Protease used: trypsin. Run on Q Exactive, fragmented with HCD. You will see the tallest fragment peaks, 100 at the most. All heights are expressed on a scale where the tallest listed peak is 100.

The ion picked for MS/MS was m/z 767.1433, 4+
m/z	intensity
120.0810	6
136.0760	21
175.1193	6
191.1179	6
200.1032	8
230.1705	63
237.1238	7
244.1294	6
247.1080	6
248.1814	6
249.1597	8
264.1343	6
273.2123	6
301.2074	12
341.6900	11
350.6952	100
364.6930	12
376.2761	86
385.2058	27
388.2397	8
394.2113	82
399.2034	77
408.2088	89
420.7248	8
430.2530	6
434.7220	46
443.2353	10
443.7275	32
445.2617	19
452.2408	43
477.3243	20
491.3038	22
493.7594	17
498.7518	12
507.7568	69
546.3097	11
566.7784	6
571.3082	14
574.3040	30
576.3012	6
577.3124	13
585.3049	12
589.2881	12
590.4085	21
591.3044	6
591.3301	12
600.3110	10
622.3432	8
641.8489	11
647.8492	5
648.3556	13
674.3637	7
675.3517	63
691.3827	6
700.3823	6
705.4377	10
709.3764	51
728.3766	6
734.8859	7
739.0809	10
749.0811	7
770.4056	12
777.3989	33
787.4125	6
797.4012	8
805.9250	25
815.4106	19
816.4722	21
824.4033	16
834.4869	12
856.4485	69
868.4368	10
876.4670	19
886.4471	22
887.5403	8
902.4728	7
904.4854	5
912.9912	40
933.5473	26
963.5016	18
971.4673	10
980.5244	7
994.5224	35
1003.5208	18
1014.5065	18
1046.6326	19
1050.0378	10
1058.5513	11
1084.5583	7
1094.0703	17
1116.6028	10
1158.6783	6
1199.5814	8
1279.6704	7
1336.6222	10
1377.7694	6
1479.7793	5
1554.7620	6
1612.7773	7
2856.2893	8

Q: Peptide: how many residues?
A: Residues: 24.

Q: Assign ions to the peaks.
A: 376.28 = y1 +K(+229.16), 491.30 = y2 +D, 622.34 = y3 +M, 709.38 = y4 +S, 824.40 = y5 +D, 971.47 = y6 +F, 1084.56 = y7 +L, 1199.58 = y8 +D, 734.89 = y10 2+ +LR, 770.41 = y11 2+ +A, 805.93 = y12 2+ +A, 856.45 = y13 2+ +T, 912.99 = y14 2+ +I, 994.52 = y15 2+ +Y, 1058.55 = y16 2+ +Q, 1094.07 = y17 2+ +A, 301.21 = b1 +(+229.16)-A, 388.24 = b2 +S, 445.26 = b3 +G, 574.30 = b4 +E, 904.49 = y14-NH3 2+, 1050.04 = y16-NH3 2+, 728.38 = b6-CH4SO, 815.41 = b7-CH4SO, 886.45 = b8-CH4SO, 1014.51 = b9-CH4SO, 273.21 = a1, 546.31 = a4, 244.13 = int(TAA), 120.08 = imm F, 136.08 = imm Y, 230.17 = intact tag

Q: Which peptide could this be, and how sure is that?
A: (+229.16)-ASGEM(+15.99)ASAQYITAALRDLFDSMDK(+229.16) (prob. 90%)

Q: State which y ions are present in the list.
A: y1, y2, y3, y4, y5, y6, y7, y8, y10, y11, y12, y13, y14, y15, y16 and y17.

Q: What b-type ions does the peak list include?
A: b1, b2, b3 and b4.

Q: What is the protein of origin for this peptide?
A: Ubiquitin carboxyl-terminal hydrolase 14 (USP14, P54578), residues 142 to 165.